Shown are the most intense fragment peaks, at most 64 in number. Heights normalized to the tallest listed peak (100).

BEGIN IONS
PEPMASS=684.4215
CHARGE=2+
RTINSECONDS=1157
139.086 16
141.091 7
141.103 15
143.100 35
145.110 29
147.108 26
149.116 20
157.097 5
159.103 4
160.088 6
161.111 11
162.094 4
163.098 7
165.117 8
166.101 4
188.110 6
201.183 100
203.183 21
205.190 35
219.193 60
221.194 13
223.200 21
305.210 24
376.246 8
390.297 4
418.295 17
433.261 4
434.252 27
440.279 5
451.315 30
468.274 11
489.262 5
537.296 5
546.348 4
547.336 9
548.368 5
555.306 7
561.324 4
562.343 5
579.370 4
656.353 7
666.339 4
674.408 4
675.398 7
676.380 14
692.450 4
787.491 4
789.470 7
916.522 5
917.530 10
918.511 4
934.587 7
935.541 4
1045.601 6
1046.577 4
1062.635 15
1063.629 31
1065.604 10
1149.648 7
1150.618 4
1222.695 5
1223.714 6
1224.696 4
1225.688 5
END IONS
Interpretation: [iTRAQ8plex]-LEELGAK[iTRAQ8plex] (prob. 85%)
Mods: an iTRAQ 8-plex tag on the N-terminus and an iTRAQ 8-plex tag on K7 | Monoisotopic mass: 1366.8281 Da | Intensity explained: 16% | Cleavages seen: 5 of 6 | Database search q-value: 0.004
Assignments:
ion	m/z
y1	451.315
y3	579.370
y4	692.450
b1	418.295
b2	547.336
b3	676.380
b4	789.470
b6	917.530
y3-NH3	562.343
a1	390.297
cleaved tag	305.210

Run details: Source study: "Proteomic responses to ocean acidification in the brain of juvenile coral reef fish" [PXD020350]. Origin (species): Acanthochromis polyacanthus. The sample: material: whole brain; time: juvenile, 5 weeks old; extract: protein, tryptic peptides, SCX fractionated; mixed channels: control and elevated CO2 (short-term, long-term, inter-generational) for sensitive and tolerant parental phenotypes. The peptides come from proteins digested with trypsin. The data come from Q Exactive HF.